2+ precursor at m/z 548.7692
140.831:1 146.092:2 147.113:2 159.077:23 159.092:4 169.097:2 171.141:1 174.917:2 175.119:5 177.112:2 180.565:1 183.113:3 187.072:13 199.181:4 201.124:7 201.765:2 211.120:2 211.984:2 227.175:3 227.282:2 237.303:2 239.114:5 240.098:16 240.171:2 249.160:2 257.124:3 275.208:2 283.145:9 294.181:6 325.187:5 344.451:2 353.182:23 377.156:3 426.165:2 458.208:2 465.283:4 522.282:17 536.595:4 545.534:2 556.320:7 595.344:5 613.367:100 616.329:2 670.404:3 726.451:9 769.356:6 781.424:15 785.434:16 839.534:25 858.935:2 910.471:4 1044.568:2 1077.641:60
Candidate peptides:
1) DAEWTTVFK | high
PTMs: none | Molecular formula: C51H73N11O16 | Theoretical neutral mass: 1095.5237 Da | Precursor mass error: +0.2 ppm | Intensity explained: 16% | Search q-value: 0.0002 | Protein's organism: Mus musculus | Observed mass: 1095.524 Da
Fragment ions: 147.113: y1 | 159.077: a2 | 159.092: immonium W | 187.072: b2 | 294.181: y2 | 595.344: y5 | 781.424: y6 | 910.471: y7

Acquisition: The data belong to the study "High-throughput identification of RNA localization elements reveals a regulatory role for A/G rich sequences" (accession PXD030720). Species of origin: Mus musculus. The proteins were cleaved with trypsin. Tandem mass spectra were obtained on Q Exactive HF. Charge deconvolution was applied to those fragments whose charge was readable.